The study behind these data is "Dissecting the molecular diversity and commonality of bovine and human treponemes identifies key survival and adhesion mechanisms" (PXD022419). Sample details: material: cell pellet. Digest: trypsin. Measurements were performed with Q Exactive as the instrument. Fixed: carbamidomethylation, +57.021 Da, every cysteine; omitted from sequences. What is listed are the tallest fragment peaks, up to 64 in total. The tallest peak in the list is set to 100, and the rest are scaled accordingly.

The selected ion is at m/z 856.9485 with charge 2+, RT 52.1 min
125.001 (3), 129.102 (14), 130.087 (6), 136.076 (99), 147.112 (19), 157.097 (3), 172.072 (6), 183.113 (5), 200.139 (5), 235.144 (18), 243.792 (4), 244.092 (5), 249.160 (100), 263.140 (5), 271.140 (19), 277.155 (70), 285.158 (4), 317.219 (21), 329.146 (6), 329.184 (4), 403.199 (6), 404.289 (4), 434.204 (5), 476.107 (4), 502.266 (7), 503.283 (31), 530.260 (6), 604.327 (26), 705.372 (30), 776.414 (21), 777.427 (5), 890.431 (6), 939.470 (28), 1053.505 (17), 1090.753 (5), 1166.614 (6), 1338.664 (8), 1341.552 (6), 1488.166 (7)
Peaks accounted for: y_1 147.112 | y_3 317.219 | y_5 503.283 | y_6 604.327 | y_7 705.372 | y_8 776.414 | y_9 939.470 | y_10 1053.505 | y_11 1166.614 | b_2 277.155 | y_1-H2O 129.102 | y_1-NH3 130.087 | b_5-NH3 530.260 | a_2 249.160 | internal VG 157.097 | internal GN 172.072 | internal YV-CO 235.144 | internal GEG 244.092 | internal YV 263.140 | internal VGN 271.140 | internal GNL 285.158 | internal YVGN 434.204 | immonium Y 136.076
First choice: IYVGNLNYATTGEGLK
Posterior probability: 0.99
Chemical formula: C77H121N19O25; Mass error: +2.5 ppm; Intensity explained: 87%; Backbone bonds with an ion: 10 of 15; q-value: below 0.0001; Neutral mass: 1711.882 Da